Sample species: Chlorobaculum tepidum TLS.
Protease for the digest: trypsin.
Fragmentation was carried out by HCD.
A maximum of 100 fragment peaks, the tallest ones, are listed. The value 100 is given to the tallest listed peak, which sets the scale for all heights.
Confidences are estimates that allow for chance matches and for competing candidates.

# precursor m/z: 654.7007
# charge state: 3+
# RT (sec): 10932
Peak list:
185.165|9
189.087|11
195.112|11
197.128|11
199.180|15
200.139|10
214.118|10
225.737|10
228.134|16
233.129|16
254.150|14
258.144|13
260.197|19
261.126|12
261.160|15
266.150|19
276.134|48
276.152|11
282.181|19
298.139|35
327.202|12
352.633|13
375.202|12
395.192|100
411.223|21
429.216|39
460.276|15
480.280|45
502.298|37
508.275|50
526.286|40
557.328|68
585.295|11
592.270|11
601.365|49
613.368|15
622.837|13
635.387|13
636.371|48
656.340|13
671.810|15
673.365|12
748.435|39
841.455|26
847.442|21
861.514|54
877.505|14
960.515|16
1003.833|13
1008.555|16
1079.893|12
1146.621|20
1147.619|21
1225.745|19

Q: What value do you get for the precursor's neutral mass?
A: Subtract 1.00728 from the m/z and multiply the result by 3: 1961.080 Da.

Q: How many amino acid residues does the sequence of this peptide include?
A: It has 18 residues.

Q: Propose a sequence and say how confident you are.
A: FQVQGIPALM[Oxidation]LFVGGQLK 0.99

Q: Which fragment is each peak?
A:
214.118,VGG internal
260.197,y2
276.134,b2
282.181,IPA internal
375.202,b3
429.216,PALM[Oxidation] internal
502.298,y5
601.365,y6
656.340,b6-NH3
673.365,b6
748.435,y7
841.455,b8
861.514,y8
1008.555,y9

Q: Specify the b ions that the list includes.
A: b2, b3, b6 and b8.

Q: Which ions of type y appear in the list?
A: y2, y5, y6, y7, y8 and y9.